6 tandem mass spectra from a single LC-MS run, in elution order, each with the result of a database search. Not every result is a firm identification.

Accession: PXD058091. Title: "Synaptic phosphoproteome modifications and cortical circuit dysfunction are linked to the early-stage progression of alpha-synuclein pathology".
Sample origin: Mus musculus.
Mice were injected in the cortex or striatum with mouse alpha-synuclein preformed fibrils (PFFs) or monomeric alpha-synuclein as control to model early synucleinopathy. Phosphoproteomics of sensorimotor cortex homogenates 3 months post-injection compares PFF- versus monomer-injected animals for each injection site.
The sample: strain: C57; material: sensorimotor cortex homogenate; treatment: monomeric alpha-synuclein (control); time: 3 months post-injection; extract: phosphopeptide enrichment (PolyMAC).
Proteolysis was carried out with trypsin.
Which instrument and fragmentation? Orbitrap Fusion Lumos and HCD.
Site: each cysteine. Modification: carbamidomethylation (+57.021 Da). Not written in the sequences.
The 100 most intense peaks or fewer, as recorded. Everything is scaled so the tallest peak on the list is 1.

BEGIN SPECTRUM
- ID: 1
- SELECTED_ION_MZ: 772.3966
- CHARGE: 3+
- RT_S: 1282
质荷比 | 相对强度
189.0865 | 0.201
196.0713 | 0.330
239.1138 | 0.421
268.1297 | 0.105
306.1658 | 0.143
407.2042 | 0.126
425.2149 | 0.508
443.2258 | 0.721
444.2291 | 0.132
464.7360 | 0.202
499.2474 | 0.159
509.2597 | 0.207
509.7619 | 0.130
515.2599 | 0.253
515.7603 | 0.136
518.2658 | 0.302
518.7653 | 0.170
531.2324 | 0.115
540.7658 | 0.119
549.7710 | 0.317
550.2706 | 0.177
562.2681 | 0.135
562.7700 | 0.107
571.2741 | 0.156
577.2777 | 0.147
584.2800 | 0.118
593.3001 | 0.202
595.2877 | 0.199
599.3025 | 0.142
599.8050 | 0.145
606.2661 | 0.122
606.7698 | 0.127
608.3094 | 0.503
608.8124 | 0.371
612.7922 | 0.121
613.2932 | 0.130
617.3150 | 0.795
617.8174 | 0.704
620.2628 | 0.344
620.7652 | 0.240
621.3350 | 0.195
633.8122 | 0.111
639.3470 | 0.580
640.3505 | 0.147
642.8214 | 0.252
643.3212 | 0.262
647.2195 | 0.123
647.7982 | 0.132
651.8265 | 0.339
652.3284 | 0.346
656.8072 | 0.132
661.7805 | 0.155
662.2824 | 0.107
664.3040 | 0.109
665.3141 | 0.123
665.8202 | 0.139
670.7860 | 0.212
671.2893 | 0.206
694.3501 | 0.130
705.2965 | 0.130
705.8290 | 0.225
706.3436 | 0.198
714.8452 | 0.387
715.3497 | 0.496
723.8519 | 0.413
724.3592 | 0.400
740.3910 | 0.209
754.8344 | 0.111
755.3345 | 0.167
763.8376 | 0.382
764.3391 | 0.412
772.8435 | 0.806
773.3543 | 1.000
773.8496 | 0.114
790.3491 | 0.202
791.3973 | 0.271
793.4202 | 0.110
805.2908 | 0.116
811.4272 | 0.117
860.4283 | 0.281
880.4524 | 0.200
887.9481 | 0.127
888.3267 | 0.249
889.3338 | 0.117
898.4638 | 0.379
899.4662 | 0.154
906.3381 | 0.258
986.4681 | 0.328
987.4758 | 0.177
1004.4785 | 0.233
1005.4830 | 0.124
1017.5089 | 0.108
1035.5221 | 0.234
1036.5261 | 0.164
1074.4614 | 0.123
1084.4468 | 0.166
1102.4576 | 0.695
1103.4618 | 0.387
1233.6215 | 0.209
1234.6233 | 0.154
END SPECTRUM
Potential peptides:
1. AAIQEGSVLASSTATPEAAPGATSK 60%
2. none of these 40%
Identified fragments:
ion	m/z
y_10++	464.74
y_11++	515.26
y_16++	723.85
y_9-H2O++	407.20
y_16-H2O++	714.85
y_11++ isotope	515.76
y_16-H2O++ isotope	715.35
y_16++ isotope	724.36

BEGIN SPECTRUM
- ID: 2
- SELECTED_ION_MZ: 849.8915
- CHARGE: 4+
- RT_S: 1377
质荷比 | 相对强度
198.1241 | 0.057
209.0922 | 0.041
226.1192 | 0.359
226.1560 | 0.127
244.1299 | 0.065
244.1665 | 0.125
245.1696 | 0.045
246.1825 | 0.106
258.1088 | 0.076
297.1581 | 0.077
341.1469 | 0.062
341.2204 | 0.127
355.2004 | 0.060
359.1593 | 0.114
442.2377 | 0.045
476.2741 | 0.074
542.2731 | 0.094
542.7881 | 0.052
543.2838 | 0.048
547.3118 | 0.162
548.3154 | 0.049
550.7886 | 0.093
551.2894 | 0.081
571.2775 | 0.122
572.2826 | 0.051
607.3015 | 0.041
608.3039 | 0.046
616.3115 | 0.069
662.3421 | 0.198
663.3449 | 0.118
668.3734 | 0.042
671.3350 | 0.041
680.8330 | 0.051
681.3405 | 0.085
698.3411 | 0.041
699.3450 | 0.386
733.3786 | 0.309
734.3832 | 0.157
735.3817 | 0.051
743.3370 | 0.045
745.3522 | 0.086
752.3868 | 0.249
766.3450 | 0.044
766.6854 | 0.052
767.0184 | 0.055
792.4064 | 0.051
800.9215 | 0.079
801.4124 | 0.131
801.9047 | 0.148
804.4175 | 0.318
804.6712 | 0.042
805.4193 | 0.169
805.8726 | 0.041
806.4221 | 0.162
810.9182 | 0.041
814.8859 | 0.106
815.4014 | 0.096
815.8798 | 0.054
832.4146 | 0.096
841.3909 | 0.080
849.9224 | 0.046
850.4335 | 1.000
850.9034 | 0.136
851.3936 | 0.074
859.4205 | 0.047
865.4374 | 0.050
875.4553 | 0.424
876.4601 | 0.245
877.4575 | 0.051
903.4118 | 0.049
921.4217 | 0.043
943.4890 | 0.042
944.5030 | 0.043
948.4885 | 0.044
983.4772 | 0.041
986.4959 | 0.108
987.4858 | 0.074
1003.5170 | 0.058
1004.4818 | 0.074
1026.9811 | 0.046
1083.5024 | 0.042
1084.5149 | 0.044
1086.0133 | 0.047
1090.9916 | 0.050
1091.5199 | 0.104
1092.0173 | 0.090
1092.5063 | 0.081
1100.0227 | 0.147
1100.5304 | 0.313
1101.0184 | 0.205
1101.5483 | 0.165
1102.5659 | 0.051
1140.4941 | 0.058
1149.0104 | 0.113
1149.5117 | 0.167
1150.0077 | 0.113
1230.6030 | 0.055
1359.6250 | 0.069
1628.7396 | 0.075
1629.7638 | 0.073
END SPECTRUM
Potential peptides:
1. (+42.01)-TTRGLEDLDGGLGS(+79.97)CLPSDDLPFLEEPASGR 40%
2. (+42.01)-TTRGLEDLDGGLGSCLPS(+79.97)DDLPFLEEPASGR 15%
3. none of these 45%
Positional isomers that this scan does not fully resolve.
Identified fragments under the best match:
ion	m/z
y_5++	244.13
y_6	616.31
y_7	745.35
y_10	1102.57
y_15	1629.76
y_21++	1149.01
b_7	815.40
b_10	1100.53
y_8-NH3	841.39
y_9-H2O	987.49
y_10-H2O++	542.79
y_21-H3PO4++	1100.02
b_10-NH3	1083.50
b_11-NH3	1140.49
b_10-NH3 isotope	1084.51
y_21++ isotope	1149.51
y_21++ 2nd isotope	1150.01

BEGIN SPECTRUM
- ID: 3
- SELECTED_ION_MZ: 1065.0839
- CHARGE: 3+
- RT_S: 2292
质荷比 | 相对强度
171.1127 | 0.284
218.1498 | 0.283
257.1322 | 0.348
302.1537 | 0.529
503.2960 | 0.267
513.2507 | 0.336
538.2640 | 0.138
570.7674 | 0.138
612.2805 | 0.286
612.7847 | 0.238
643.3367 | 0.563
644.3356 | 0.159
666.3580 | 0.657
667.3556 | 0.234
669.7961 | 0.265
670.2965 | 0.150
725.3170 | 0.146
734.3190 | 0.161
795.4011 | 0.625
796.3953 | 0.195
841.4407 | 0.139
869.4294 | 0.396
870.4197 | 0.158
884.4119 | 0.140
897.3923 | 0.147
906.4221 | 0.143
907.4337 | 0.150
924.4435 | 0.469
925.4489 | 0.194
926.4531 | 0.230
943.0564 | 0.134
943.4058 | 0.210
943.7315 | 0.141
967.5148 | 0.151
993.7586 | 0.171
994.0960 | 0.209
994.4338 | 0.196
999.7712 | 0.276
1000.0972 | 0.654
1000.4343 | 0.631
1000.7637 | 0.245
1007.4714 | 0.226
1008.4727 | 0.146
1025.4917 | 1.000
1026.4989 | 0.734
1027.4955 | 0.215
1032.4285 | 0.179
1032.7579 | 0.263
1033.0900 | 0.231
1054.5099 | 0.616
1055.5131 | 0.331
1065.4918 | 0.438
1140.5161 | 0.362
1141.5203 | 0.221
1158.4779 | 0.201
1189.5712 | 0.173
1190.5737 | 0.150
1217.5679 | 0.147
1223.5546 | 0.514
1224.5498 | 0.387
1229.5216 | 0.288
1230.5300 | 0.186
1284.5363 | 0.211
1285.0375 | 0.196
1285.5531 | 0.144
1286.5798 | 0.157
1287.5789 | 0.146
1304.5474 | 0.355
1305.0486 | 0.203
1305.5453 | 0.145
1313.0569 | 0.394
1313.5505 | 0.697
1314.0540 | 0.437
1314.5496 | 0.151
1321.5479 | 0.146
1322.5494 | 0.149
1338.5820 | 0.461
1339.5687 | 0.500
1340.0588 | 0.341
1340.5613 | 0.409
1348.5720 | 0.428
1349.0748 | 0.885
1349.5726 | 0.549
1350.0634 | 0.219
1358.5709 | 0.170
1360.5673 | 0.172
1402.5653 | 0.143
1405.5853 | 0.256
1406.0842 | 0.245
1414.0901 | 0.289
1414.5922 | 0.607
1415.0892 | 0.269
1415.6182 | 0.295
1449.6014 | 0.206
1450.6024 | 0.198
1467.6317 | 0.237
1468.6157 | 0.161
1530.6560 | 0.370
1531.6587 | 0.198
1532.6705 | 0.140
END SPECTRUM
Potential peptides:
1. GLMAGGRPEGQYS(+79.97)EDEDT(+79.97)DTEEYREAK 98%
Chemical formula: C124H191N35O58P2S | Calculated mass: 3192.2268 Da | Matched intensity: 49% | Bond coverage: 15 of 26 | Protein: Chaperone Ric-8A (Ric8a, Q3TIR3)
Identified fragments:
ion	m/z
y_2	218.15
y_4	503.30
y_5	666.36
y_6	795.40
y_7	924.44
y_8	1025.49
y_8++	513.25
y_9	1140.52
y_9++	570.77
y_10	1321.55
b_2	171.11
b_3	302.15
b_7	643.34
b_9	869.43
b_10	926.45
b_11	1054.51
b_12	1217.57
y_7-H2O	906.42
y_8-H2O	1007.47
y_10-H3PO4	1223.55
y_10-H3PO4++	612.28
y_11-H3PO4	1338.58
y_11-H3PO4++	669.80
y_12-H3PO4	1467.63
y_12-H3PO4++	734.32
b_13-H3PO4	1286.58
b_15-H3PO4	1530.66
a_9	841.44
precursor-H3PO4+++	1032.43
y_10-H3PO4++ isotope	612.78
b_7 isotope	644.34
y_5 isotope	667.36
y_11-H3PO4++ isotope	670.30
y_7 isotope	925.45
y_8-H2O isotope	1008.47
y_8 isotope	1026.50
y_8 2nd isotope	1027.50
precursor-H3PO4+++ isotope	1032.76
precursor-H3PO4+++ 2nd isotope	1033.09
b_11 isotope	1055.51
y_9 isotope	1141.52
y_10-H3PO4 isotope	1224.55
b_13-H3PO4 isotope	1287.58
y_10 isotope	1322.55
b_15-H3PO4 isotope	1531.66
b_15-H3PO4 2nd isotope	1532.67

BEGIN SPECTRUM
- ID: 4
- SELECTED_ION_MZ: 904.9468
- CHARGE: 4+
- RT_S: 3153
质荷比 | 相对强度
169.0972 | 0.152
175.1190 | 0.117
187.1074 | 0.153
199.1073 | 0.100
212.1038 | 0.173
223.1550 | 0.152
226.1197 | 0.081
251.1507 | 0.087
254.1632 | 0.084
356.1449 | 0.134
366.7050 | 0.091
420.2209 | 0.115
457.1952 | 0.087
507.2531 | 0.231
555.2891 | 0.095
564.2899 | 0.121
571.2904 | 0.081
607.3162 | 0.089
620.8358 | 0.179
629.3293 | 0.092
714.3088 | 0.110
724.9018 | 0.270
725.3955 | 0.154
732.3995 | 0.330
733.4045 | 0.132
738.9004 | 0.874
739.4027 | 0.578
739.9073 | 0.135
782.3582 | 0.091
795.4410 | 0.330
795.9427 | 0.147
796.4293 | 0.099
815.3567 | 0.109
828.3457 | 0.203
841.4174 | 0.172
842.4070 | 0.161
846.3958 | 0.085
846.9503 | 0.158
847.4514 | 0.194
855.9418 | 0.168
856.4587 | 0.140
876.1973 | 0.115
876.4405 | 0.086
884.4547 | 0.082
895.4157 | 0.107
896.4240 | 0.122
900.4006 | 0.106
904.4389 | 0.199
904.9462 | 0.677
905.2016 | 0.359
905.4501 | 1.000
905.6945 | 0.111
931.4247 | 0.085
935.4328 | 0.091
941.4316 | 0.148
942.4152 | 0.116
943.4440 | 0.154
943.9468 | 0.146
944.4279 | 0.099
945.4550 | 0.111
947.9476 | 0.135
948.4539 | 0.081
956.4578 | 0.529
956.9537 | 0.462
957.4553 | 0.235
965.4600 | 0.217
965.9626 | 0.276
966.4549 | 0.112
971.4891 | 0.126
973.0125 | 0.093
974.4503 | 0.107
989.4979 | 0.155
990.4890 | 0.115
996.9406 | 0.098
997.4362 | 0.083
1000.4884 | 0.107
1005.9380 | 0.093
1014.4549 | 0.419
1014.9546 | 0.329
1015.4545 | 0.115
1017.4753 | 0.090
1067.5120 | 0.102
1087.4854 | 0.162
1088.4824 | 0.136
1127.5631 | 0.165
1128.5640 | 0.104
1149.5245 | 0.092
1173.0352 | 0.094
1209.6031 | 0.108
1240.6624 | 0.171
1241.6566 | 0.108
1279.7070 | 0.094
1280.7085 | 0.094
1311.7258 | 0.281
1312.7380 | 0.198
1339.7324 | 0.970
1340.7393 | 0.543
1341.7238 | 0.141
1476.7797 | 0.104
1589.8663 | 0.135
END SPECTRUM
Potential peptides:
1. VSIQSRPGSSQLVHIPEETQENISTS(+79.97)PKSSSAR 85%
2. none of these 15%
Chemical formula: C147H247N46O58P | Calculated mass: 3615.7530 Da | Matched intensity: 56% | Bond coverage: 12 of 32 | Protein: Phospholipid phosphatase-related protein type 4 (Plppr4, Q7TME0)
Identified fragments:
ion	m/z
y_1	175.12
y_4	420.22
y_5	507.25
y_7	732.40
y_7++	366.71
y_10	1087.49
y_18++	1014.45
b_2	187.11
b_11++	564.29
b_12	1240.66
b_12++	620.84
b_13	1339.73
b_14	1476.78
b_14++	738.90
b_15	1589.87
b_15++	795.44
b_18++	973.01
y_10-H3PO4	989.50
y_18-H3PO4++	965.46
y_18-NH3++	1005.94
b_2-H2O	169.10
b_11-H2O++	555.29
precursor++++	904.95
internal-HI-CO	223.16
internal-HI	251.15
internal-RP	254.16
internal-PEE	356.14
internal-PEET	457.20
y_7 isotope	733.40
b_14++ isotope	739.40
b_14++ 2nd isotope	739.91
b_15++ isotope	795.94
precursor++++ isotope	905.20
precursor++++ 2nd isotope	905.45
precursor++++ 3rd isotope	905.69
y_18-H3PO4++ isotope	965.96
y_18++ isotope	1014.95
y_18++ 2nd isotope	1015.45
y_10 isotope	1088.48
b_12 isotope	1241.66
b_13 isotope	1340.74

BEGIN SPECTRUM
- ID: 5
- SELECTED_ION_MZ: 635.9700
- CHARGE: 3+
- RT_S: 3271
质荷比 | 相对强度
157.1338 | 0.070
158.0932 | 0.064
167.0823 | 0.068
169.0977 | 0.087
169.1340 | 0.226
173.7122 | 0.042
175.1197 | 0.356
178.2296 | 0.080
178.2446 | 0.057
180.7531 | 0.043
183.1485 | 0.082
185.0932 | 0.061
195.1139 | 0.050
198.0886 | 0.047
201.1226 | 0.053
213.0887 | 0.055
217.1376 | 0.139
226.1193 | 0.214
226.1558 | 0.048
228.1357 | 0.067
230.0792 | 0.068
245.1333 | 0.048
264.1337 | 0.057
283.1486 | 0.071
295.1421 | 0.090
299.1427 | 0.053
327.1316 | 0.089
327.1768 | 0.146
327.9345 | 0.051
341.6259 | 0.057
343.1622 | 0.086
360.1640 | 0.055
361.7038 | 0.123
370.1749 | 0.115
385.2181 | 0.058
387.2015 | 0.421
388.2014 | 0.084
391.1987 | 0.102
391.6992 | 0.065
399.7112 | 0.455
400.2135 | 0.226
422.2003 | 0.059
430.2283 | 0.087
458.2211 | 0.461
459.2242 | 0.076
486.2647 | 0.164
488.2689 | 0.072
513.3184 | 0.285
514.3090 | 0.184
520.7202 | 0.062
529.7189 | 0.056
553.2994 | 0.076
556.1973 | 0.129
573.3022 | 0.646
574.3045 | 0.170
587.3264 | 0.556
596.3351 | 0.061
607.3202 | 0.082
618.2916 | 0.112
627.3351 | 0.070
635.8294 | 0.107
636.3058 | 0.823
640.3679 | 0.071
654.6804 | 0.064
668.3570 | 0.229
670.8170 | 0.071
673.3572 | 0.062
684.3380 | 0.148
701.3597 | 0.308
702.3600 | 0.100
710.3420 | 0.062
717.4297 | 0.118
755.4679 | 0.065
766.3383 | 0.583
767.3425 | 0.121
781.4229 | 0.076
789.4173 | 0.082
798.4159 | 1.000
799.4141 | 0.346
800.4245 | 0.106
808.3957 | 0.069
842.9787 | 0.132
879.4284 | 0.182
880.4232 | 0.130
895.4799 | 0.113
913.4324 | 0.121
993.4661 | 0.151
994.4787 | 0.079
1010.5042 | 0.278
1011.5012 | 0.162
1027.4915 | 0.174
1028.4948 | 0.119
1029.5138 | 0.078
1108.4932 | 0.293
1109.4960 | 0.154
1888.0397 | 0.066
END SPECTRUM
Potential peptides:
1. RTS(+79.97)MPLLNDPQSVPDR 55%
2. RT(+79.97)SMPLLNDPQSVPDR 45%
Positional isomers that this scan does not fully resolve.
Protein: Diacylglycerol kinase iota (Dgki, D3YWQ0)
Identified fragments under the best match:
ion	m/z
y_1	175.12
y_3	387.20
y_4	486.26
y_5	573.30
y_6	701.36
y_7	798.42
y_7++	399.71
y_8	913.43
y_9	1027.49
y_11++	627.34
b_4	556.20
b_5++	327.13
b_6	766.34
b_7	879.43
b_8	993.47
b_9	1108.49
y_1-NH3	158.09
y_3-NH3	370.17
y_6-NH3	684.34
y_7-NH3++	391.20
b_3-H3PO4	327.18
b_4-H3PO4	458.22
b_6-H3PO4	668.36
b_8-H3PO4	895.48
b_9-H3PO4	1010.50
internal-DP-CO	185.09
internal-DP	213.09
internal-PQ	226.12
internal-LN	228.14
internal-ND	230.08
internal-LND	343.16
internal-PLLND	553.30
y_3 isotope	388.20
y_7-NH3++ isotope	391.70
y_7++ isotope	400.21
b_4-H3PO4 isotope	459.22
y_5 isotope	574.30
y_6 isotope	702.36
b_6 isotope	767.34
y_7 isotope	799.41
y_7 2nd isotope	800.42
b_9-H3PO4 isotope	1011.50
y_9 isotope	1028.49
b_9 isotope	1109.50

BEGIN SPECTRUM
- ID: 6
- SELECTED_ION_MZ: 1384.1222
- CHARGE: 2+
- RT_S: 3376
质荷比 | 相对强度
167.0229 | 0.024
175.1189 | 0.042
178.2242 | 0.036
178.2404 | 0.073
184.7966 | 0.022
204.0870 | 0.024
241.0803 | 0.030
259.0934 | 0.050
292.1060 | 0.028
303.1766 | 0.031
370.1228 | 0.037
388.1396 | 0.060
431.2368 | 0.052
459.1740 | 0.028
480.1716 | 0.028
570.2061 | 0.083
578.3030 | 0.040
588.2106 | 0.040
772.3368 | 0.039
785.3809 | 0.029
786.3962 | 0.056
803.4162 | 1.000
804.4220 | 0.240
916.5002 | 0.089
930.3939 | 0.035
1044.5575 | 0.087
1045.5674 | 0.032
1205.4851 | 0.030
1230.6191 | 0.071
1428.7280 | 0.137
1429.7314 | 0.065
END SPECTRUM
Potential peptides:
1. EAEEELAASGGQS(+79.97)PTGEQIPQFQQR 90%
2. EAEEELAAS(+79.97)GGQSPTGEQIPQFQQR 5%
Positional isomers that this scan does not fully resolve.
Chemical formula: C112H176N33O47P | Calculated mass: 2766.2134 Da | Matched intensity: 85% | Bond coverage: 13 of 24 | Protein: Microtubule-actin cross-linking factor 1, isoforms 6/7 (Macf1, Q69ZZ9)
Identified fragments under the best match:
ion	m/z
y_1	175.12
y_2	303.18
y_3	431.24
y_4	578.30
y_6	803.42
y_7	916.50
y_8	1044.56
y_10	1230.62
y_12	1428.73
b_4	459.17
b_5	588.21
b_7	772.34
b_9	930.39
y_6-NH3	786.40
b_5-H2O	570.21
internal-EE-H2O	241.08
internal-EE	259.09
y_6 isotope	804.42
y_8 isotope	1045.57
y_12 isotope	1429.73